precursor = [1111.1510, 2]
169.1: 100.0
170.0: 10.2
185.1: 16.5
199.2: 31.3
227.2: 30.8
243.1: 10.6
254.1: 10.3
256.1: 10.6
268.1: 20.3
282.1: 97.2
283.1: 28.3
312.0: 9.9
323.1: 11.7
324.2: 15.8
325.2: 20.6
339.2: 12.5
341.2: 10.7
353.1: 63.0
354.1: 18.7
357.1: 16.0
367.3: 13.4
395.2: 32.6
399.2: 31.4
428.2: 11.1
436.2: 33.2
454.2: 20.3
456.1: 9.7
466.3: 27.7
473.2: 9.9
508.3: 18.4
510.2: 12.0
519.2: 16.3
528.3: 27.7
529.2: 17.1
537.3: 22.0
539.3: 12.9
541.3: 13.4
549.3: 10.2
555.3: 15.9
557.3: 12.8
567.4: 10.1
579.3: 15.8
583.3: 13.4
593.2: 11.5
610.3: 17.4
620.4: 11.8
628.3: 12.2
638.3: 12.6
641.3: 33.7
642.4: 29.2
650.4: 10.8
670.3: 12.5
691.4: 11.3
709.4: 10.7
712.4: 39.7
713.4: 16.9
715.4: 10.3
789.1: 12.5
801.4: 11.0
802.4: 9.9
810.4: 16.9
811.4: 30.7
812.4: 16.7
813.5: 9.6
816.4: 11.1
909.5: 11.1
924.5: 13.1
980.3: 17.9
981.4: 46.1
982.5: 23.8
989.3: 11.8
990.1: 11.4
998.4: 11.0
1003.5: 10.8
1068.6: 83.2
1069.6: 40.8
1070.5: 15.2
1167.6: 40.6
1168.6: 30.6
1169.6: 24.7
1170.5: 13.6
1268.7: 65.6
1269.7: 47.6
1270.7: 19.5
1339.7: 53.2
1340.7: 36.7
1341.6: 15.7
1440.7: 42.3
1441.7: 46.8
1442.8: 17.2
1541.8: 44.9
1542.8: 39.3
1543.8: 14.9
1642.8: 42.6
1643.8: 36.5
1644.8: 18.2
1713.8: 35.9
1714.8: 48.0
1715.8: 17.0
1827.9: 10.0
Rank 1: IIPAIATTTATVSGLVALEMIK[+8.0142] 99%
PTMs: a heavy SILAC label on K22 | Chemical formula: C94[13C]6H177N21[15N]2O30S | Monoisotopic mass: 2220.2894 Da | Matched intensity: 49% | Protein match: Ubiquitin-like modifier-activating enzyme 6 (UBA6, A0AVT1) | Position in protein: 890-911 | Species: Homo sapiens | Observed mass: 2220.287 Da | Order not fixed by the main ion series: I21-K22
Peak annotations: a2 = 199.2 | b2 = 227.2 | y2 = 268.1 | b3 = 324.2 | a4 = 367.3 | b4 = 395.2 | y3 = 399.2 | b5 = 508.3 | y4 = 528.3 | b6 = 579.3 | y5 = 641.3 | y13^2 = 670.3 | y6 = 712.4 | y6+i = 713.4 | y7 = 811.4 | y7+i = 812.4 | y8 = 924.5 | y9 = 981.4 | y9+i = 982.5 | y10 = 1068.6 | y10+i = 1069.6 | y11 = 1167.6 | y11+i = 1168.6 | y12 = 1268.7 | y12+i = 1269.7 | y13 = 1339.7 | y13+i = 1340.7 | y14 = 1440.7 | y14+i = 1441.7 | y15 = 1541.8 | y15+i = 1542.8 | y16 = 1642.8 | y16+i = 1643.8 | y17 = 1713.8

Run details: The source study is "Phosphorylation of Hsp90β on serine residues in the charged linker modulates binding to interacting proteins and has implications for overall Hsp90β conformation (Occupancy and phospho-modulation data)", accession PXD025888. Sample origin: Homo sapiens. The data come from Orbitrap Fusion. Low-resolution MS/MS; allow 0.5 m/z on fragment masses.